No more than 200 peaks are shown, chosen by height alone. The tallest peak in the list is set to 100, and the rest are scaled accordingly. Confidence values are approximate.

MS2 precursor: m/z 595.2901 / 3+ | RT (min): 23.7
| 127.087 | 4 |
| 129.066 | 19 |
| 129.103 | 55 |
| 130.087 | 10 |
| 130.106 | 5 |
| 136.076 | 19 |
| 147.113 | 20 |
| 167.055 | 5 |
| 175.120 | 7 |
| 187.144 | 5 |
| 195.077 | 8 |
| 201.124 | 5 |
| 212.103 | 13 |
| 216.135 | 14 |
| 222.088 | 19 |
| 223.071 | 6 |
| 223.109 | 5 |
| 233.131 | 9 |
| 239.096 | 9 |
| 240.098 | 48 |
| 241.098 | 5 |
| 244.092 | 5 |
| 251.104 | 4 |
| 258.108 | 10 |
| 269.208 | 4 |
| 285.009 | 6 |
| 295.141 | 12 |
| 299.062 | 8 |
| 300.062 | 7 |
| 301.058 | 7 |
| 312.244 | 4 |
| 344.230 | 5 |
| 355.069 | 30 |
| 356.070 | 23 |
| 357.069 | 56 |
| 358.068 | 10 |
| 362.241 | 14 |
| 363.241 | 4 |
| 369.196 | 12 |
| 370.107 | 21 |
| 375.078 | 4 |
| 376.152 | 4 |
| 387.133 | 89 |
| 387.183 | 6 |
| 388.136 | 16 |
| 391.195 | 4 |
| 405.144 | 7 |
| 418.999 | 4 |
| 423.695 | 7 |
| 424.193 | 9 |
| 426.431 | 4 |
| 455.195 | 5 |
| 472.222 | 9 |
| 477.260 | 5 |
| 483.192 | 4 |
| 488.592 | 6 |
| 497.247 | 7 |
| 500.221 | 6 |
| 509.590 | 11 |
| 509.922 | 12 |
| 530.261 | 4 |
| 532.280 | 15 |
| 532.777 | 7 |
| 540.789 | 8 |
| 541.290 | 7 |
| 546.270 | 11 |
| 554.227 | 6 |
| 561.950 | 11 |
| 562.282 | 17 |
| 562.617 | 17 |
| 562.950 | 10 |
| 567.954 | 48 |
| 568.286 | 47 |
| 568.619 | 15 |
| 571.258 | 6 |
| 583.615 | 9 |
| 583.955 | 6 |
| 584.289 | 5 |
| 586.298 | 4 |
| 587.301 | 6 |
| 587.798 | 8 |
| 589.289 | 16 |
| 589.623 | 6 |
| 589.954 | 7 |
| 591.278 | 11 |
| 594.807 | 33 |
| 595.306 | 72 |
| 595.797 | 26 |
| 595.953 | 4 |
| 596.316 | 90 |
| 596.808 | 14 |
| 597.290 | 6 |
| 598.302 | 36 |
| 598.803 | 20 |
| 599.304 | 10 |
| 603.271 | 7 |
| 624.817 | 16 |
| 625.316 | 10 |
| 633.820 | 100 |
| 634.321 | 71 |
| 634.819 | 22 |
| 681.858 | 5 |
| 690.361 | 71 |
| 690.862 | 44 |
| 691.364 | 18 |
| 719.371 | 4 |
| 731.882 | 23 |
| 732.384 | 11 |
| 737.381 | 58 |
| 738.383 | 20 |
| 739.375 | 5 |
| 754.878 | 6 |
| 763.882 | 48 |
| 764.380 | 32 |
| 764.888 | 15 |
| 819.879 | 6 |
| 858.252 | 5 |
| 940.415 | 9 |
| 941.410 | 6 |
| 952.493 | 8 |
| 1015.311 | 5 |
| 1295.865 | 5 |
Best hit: EQM[+15.9949]LADQSKPYDSKK (confident, 99%)
Formula: C75H122N20O28S
Calculated mass: 1782.8458 Da
Matched intensity: 55%
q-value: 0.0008
From protein: Myo-1 (WBGene00117765, A0A2A6B5H4)
Protein positions: 20-34
Species: Pristionchus pacificus
Observed mass: 1782.848 Da
Residues the ladder does not order: E1-Q2, Q7-K9, P10-Y11, S13-K14
Annotation: y11 2+ 633.820, b3-H2O 387.133, y12 2+ 690.361, y11 2+ M+1 634.321, y6 737.381, y1-H2O 129.103, b2-H2O 240.098, y13 2+ 763.882, y12 2+ M+1 690.862, y10 2+ 598.302, y13 2+ M+1 764.380, y13-CH4SO 2+ 731.882, y11 2+ M+2 634.819, y6 M+1 738.383, y10 2+ M+1 598.803, y1 147.113, immonium Y 136.076, y12 2+ M+2 691.364, prec-H2O 3+ 589.289, y11-H2O 2+ 624.817, b3-H2O M+1 388.136, y9-NH3 2+ 532.280, y13 2+ M+2 764.888, y3 362.241, internal SK 216.135, y6 2+ 369.196, y13 3+ M+1 509.922, y13 3+ 509.590, internal PYDSK 591.278, y13-CH4SO 2+ M+1 732.384, y10 2+ M+2 599.304, b2 258.108, y11-H2O 2+ M+1 625.316, y1-NH3 130.087, y9 2+ 540.789, y9 2+ M+1 541.290, prec-H2O 3+ M+2 589.954, y9-NH3 2+ M+1 532.777, b3 405.144, prec-H2O 3+ M+1 589.623, b5-H2O 571.258, y13-H2O 2+ 754.878, b4-H2O 500.221, y1-H2O M+1 130.106, y3-H2O 344.230, internal DQ 244.092, y4 477.260, internal PYD 376.152, y6-H2O 719.371, y3 M+1 363.241

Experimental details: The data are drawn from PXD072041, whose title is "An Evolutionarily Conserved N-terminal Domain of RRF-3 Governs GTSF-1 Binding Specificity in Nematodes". The study's record names Caenorhabditis briggsae and Pristionchus pacificus. Experimental condition: material: whole animals (gravid adults); genotype: wild type; treatment: IgG control (rabbit IgG); time: adult; extract: immunoprecipitation. Cleavage enzyme: trypsin. Note that the data were acquired on Q Exactive Plus with HCD fragmentation.